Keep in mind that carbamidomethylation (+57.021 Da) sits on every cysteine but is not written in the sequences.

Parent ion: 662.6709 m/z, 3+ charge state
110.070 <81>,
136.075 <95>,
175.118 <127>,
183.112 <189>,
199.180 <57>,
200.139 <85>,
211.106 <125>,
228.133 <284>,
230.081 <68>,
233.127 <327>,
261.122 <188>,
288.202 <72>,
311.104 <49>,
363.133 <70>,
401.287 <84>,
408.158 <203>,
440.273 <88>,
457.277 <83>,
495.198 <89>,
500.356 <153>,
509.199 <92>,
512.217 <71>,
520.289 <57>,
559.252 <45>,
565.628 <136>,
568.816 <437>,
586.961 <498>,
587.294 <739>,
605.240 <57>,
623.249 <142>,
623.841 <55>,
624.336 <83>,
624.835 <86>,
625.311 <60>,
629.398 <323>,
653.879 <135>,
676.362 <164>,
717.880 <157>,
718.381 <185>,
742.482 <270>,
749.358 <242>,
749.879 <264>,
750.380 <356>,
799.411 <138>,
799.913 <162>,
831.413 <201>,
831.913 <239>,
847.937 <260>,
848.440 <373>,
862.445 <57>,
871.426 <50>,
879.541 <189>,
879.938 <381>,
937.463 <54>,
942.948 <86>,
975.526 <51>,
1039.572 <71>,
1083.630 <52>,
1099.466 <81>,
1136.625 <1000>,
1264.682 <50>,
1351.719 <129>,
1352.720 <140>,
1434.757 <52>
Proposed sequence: INPYM[Oxidation]SQPCHIEVILR
Match probability: 0.99
PTMs: oxidation on M5; Monoisotopic mass: 1984.9863 Da; Explained intensity: 84%; Cleavages seen: 14 of 15; Protein: Ribosomal protein RPL17 (RPL17, A0A125YQZ8); Protein's organism: Toxoplasma gondii; Order taken from the database: I1-N2
Marked peaks: 175.118 -> y1; 288.202 -> y2; 401.287 -> y3; 500.356 -> y4; 629.398 -> y5; 742.482 -> y6; 879.541 -> y7; 440.273 -> y7++; 1039.572 -> y8; 520.289 -> y8++; 1136.625 -> y9; 568.816 -> y9++; 1264.682 -> y10; 1351.719 -> y11; 676.362 -> y11++; 749.879 -> y12++; 831.413 -> y13++; 879.938 -> y14++; 586.961 -> y14+++; 228.133 -> b2; 623.841 -> y10-H2O++; 624.336 -> y10-NH3++; 1434.757 -> y12-CH4SO; 717.880 -> y12-CH4SO++; 799.411 -> y13-CH4SO++; 847.937 -> y14-CH4SO++; 871.426 -> y14-NH3++; 211.106 -> b2-NH3; 200.139 -> a2; 233.127 -> internal PY-CO; 261.122 -> internal PY; 311.104 -> internal YM[Oxidation]; 363.133 -> internal M[Oxidation]SQ; 408.158 -> internal PYM[Oxidation]; 623.249 -> internal PYM[Oxidation]SQ; 110.070 -> imm H; 136.075 -> imm Y; 587.294 -> y14+++ iso1; 624.835 -> y10-NH3++ iso1; 718.381 -> y12-CH4SO++ iso1; 750.380 -> y12++ iso1; 799.913 -> y13-CH4SO++ iso1; 831.913 -> y13++ iso1; 848.440 -> y14-CH4SO++ iso1; 1352.720 -> y11 iso1

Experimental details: The sample is from Toxoplasma gondii ME49. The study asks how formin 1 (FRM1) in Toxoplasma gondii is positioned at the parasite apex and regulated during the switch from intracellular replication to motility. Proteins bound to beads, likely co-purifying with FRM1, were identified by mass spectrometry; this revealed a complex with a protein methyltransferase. Experimental condition: strain: ME49; extract: in-gel tryptic digest. Digestion: trypsin. Spectrometer: Orbitrap Eclipse.